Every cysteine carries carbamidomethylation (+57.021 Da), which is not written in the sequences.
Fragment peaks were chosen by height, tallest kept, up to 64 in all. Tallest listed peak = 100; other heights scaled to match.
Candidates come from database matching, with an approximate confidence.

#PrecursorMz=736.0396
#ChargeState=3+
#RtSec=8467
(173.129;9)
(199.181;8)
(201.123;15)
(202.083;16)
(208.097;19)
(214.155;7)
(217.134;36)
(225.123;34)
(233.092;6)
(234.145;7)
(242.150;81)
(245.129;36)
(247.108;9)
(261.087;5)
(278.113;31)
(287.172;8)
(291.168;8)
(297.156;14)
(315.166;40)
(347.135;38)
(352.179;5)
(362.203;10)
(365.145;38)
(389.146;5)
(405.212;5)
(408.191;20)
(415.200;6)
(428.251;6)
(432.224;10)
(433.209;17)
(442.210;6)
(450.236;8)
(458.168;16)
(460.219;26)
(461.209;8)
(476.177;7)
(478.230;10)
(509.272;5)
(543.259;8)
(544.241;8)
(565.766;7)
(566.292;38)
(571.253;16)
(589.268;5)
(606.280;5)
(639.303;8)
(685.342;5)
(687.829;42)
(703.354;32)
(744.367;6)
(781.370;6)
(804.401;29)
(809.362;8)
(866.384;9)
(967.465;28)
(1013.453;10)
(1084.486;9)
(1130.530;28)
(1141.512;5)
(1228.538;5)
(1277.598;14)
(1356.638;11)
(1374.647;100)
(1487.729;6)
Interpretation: LQYNSLIPFYYTHGFAGSK - 99%
Elemental formula: C106H148N24O28 | Bond coverage: 15 of 18 | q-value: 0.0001 | Species: Caenorhabditis elegans | Measured neutral mass: 2205.097 Da | Order taken from the database: L1-Q2, N4-S5, S18-K19
Fragment assignments:
- y_12, 1374.65
- b_2, 242.15
- y_12²⁺, 687.83
- int NSL, 315.17
- int YNS-H2O, 347.14
- y_6, 566.29
- int YNS, 365.15
- int PF-CO, 217.13
- int PF, 245.13
- b_2-NH3, 225.12
- y_7, 703.35
- int YN, 278.11
- y_8, 804.40
- y_9, 967.47
- y_10, 1130.53
- int PFY, 408.19
- int NS, 202.08
- int PFYY, 571.25
- int SL, 201.12
- int NSL-H2O, 297.16
- y_11, 1277.60
- y_12-H2O, 1356.64
- int YNSL, 478.23
- y_4, 362.20
- int SL-CO, 173.13
- y_3, 291.17
- y_11²⁺, 639.30
- int PFYYTH, 809.36
- a_2, 214.16
- y_2, 234.15
- y_10²⁺, 565.77
- int NSLI, 428.25
- y_13, 1487.73
- y_13²⁺, 744.37
- b_3, 405.21
- b_5, 606.28
- b_5-NH3, 589.27
- y_7²⁺, 352.18
- y_7-H2O, 685.34
- y_5, 509.27

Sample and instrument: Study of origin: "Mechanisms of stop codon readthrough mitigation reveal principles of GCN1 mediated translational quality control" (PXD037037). Species listed for the study: Caenorhabditis elegans and Homo sapiens. Peptides were produced with trypsin as the protease. How were the spectra acquired? On Q Exactive HF, using HCD.